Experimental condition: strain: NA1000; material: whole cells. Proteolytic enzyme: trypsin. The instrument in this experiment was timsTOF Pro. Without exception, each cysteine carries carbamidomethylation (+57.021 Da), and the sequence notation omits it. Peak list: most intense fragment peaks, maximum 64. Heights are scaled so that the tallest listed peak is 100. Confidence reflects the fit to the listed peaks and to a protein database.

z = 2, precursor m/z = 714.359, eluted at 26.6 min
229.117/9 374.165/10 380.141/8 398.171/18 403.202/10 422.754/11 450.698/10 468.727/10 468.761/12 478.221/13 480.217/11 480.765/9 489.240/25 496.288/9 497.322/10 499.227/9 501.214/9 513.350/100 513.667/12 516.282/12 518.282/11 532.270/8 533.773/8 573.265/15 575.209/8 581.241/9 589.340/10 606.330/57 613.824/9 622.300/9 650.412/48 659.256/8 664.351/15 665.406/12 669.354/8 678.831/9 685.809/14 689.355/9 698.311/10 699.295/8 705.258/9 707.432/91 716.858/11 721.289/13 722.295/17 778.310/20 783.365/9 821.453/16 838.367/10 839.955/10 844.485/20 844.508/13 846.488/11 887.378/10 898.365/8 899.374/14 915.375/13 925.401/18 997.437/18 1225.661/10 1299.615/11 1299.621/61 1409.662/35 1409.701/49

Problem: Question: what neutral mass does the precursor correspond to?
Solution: 1426.703 Da, the result of (m/z minus 1.00728) times 2.

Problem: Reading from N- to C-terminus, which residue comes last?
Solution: K, that is, lysine.

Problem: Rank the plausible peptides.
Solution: TDYGFHGHPLRK 99%

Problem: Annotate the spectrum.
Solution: b3 380.141, y7²⁺ 422.754, y8²⁺ 496.288, y4 513.350, y9-NH3²⁺ 516.282, y10²⁺ 606.330, y5 650.412, y6 707.432, b6 721.289, b7 778.310, y7 844.485, a8 887.378, b8 915.375

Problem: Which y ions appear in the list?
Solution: y4, y5, y6, y7, y8 and y10.